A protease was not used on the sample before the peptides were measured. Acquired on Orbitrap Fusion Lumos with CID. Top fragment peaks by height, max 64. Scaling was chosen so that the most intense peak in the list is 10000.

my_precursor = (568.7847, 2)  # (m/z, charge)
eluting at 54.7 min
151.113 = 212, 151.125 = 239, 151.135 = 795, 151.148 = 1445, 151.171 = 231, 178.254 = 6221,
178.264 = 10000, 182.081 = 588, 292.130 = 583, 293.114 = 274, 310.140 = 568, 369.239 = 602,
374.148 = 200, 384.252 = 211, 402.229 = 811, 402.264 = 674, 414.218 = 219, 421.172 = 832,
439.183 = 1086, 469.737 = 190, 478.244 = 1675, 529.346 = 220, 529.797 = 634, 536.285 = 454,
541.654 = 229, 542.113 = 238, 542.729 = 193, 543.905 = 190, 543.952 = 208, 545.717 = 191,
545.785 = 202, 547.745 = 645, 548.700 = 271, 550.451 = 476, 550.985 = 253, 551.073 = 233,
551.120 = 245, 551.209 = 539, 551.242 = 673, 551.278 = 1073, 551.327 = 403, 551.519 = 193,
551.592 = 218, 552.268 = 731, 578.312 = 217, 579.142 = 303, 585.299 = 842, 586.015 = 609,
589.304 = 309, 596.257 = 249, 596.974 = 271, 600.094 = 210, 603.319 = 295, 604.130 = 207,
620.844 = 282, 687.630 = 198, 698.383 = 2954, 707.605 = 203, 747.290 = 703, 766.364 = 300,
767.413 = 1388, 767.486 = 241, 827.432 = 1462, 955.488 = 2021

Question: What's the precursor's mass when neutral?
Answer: 1135.555 Da, where the mass equals 2 times (m/z − 1.00728).

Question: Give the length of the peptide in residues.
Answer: Peptide length = 9 residues.

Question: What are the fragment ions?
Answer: y(1) +Y 182.081, y(2) +Q 310.140, y(3) +E 439.183, y(4) +I 552.268, y(6) +DV 766.364, b(5) 585.299, b(6) +I 698.383, b(7) +E 827.432, b(7) 2+ 414.218, b(8) +Q 955.488, b(8) 2+ 478.244, y(2)-H2O 292.130, y(2)-NH3 293.114, y(3)-H2O 421.172, b(8)-NH3 2+ 469.737

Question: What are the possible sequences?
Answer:
- DVRDVIEQY	firm

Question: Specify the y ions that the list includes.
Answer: y1, y2, y3, y4 and y6.